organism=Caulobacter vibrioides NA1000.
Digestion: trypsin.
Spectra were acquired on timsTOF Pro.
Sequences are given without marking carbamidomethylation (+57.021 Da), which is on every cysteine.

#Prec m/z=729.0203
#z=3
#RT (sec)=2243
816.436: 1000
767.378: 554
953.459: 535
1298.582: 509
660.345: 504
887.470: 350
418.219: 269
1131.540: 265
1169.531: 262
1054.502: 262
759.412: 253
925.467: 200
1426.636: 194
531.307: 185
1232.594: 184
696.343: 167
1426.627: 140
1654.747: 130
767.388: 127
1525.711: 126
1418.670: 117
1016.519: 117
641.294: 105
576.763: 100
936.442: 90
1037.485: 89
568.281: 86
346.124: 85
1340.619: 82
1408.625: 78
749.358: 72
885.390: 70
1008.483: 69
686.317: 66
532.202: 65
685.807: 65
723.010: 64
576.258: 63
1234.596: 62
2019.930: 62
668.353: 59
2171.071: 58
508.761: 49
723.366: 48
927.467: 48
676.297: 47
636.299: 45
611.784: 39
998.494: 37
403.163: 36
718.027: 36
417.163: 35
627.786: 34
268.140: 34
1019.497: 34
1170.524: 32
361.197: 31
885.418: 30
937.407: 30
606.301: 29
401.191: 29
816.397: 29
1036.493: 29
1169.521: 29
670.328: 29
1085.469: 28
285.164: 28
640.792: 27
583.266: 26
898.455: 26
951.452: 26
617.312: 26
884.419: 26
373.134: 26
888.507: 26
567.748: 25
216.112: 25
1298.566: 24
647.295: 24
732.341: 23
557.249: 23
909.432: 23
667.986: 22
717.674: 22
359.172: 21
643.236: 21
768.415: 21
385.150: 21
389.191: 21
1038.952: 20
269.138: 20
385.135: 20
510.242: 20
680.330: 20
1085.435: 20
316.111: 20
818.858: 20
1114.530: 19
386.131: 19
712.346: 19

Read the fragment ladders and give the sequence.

The precursor at m/z 729.0203, charge 3+, has a neutral mass of 2184.039 Da.

Reading the y ions from the C-terminus, with water plus a proton (19.018) as the start:
y2 361.197: +342.179 = a gap, perhaps R + W
y3 418.219: +57.022 = G
y4 531.307: +113.088 = L/I
y5 660.345: +129.038 = E
y6 759.412: +99.067 = V
y7 816.436: +57.024 = G
y8 887.470: +71.034 = A
y9 1016.519: +129.049 = E
y10 1131.540: +115.021 = D
y11 1232.594: +101.054 = T
y12 1418.670: +186.076 = W
Mass difference, last y ion to MH+: 766.38 = unidentified residues

Take a proton (1.007) as the start and read the b series from the N-terminus:
b2 285.164: +284.157 = a gap, perhaps Q + R
b? 568.281: +283.117 = a gap, perhaps P + W
b? 696.343: +128.062 = Q
b? 767.378: +71.035 = A
b? 953.459: +186.081 = W
b? 1054.502: +101.043 = T
b? 1169.531: +115.029 = D
b? 1298.582: +129.051 = E
b? 1426.636: +128.054 = a gap, perhaps Q, or A + G
b? 1525.711: +99.075 = V
b? 1654.747: +129.036 = E

These singly charged ions give only part of the sequence: <gap 284.157><gap 283.117>QAWTDEAGVELG<gap 342.179>. L = Leu or Ile.

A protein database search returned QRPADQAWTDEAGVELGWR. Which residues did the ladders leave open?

284.157: QR, 284.160 by calculation
283.117: PAD, 283.117 by calculation
342.179: WR, 342.180 by calculation
Whole peptide: calculated 2184.035 Da, measured 2184.039.

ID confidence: very high, 99%
Annotation: 816.436 -> y7 | 767.378 -> b7 | 953.459 -> b8 | 1298.582 -> b11 | 660.345 -> y5 | 887.470 -> y8 | 418.219 -> y3 | 1131.540 -> y10 | 1169.531 -> b10 | 1054.502 -> b9 | 759.412 -> y6 | 925.467 -> a8 | 1426.636 -> b13 | 531.307 -> y4 | 1232.594 -> y11 | 696.343 -> b6 | 1654.747 -> b15 | 1525.711 -> b14 | 1418.670 -> y12 | 1016.519 -> y9 | 576.763 -> b10-NH3²⁺ | 936.442 -> b8-NH3 | 1037.485 -> b9-NH3 | 568.281 -> b5 | 346.124 -> internal TDE | 1408.625 -> b13-H2O | 749.358 -> b7-H2O | 532.202 -> internal WTDE | 723.010 -> parent-H2O³⁺ | 576.258 -> b10-H2O²⁺ | 508.761 -> y9²⁺ | 676.297 -> b12-H2O²⁺ | 998.494 -> y9-H2O | 403.163 -> internal WTD | 417.163 -> internal TDEA | 268.140 -> b2-NH3 | 361.197 -> y2 | 401.191 -> y3-NH3 | 1036.493 -> b9-H2O | 285.164 -> b2 | 640.792 -> b11-H2O²⁺ | 884.419 -> b16²⁺ | 373.134 -> internal DEAG | 359.172 -> internal AWT | 385.150 -> internal WTD-H2O | 1114.530 -> y10-NH3